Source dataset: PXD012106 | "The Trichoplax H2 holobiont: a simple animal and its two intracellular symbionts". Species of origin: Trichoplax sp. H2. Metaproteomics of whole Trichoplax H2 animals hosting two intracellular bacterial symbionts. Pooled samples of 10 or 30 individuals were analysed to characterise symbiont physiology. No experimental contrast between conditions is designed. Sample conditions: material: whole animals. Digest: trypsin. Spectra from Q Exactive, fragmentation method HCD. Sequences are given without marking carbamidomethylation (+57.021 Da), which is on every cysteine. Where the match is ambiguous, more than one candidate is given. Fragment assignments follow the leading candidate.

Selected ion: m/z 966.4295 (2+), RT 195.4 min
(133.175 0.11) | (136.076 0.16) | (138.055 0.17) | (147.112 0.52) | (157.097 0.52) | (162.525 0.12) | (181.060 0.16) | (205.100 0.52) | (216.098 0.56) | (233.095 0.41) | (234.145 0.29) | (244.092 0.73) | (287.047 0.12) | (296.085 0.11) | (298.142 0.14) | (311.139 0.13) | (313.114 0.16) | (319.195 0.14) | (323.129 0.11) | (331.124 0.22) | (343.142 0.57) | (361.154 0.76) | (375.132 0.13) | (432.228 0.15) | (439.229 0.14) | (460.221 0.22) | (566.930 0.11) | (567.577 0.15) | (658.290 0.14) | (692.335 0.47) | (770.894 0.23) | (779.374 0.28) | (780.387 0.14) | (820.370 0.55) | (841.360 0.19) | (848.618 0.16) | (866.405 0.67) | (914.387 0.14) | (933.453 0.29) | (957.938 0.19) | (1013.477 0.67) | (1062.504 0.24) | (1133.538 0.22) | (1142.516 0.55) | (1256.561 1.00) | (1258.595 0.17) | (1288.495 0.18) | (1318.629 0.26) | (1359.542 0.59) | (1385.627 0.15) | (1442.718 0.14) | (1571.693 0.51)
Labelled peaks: 147.112 [y1] | 205.100 [a2] | 216.098 [internal QD-CO] | 233.095 [b2] | 244.092 [internal QD] | 313.114 [internal QDS-H2O] | 331.124 [internal QDS] | 343.142 [b3-H2O] | 361.154 [b3] | 375.132 [internal MQD] | 658.290 [b6-H2O] | 692.335 [y6] | 779.374 [y7] | 866.405 [y8] | 1013.477 [y9] | 1142.516 [y10] | 1256.561 [y11] | 1571.693 [y14]
Interpretation: TMQDSINEFSSSEDTLK (prob. 0.99)
Chemical formula: C79H126N20O34S | Calculated monoisotopic mass: 1930.8466 Da | Error: -1.1 ppm | Bond coverage: 9 of 16 | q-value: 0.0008 | Source protein: peptidylprolyl isomerase (TRIADDRAFT_63767, B3RSG2) | Neutral mass: 1930.844 Da | Stretches of unproven order: T1-M2, D4-I6, S12-L16